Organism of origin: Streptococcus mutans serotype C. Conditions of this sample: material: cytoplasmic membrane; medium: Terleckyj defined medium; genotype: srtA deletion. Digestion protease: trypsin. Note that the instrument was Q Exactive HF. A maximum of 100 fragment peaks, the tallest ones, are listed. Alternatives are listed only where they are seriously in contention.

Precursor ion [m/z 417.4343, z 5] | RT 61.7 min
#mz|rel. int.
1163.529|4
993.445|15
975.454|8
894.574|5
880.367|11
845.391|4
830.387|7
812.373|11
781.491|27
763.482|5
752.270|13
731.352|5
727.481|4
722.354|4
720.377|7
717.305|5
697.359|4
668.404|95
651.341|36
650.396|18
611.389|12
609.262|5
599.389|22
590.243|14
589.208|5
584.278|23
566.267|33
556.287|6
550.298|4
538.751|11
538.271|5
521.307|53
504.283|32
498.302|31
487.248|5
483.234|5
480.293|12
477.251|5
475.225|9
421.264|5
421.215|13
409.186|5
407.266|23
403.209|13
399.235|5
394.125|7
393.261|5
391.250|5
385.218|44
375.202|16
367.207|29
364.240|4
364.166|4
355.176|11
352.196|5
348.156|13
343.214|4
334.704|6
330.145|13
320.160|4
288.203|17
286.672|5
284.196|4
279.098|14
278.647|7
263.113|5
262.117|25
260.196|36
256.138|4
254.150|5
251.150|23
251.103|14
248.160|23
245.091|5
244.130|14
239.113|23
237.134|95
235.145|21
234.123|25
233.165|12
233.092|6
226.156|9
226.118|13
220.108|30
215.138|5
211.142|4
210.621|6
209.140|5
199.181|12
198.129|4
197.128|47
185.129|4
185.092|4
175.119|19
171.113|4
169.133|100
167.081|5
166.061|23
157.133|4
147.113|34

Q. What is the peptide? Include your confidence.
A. IPVYDDDKDKIIGIIHTK
Confidence in the match: secure

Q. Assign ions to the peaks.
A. 147.11 y1+, 211.14 b2+, 248.16 y2+, 284.20 internal IIG, 334.70 y6++, 352.20 internal IHT, 367.21 y3-H2O+, 385.22 y3+, 391.25 y7++, 394.13 internal YDD, 480.29 y4-H2O+, 487.25 internal DKDK, 498.30 y4+, 590.24 internal PVYDD, 611.39 y5+, 650.40 y6-H2O+, 668.40 y6+, 763.48 y7-H2O+, 781.49 y7+, 894.57 y8+
Likely co-fragmented peptide: VHPSYFNFLK, charge 3, m/z 417.89; its peaks: 237.13 b2+, 260.20 y2+, 407.27 y3+, 421.22 b4+, 521.31 y4+, 584.28 b5+, 731.35 b6+, 845.39 b7+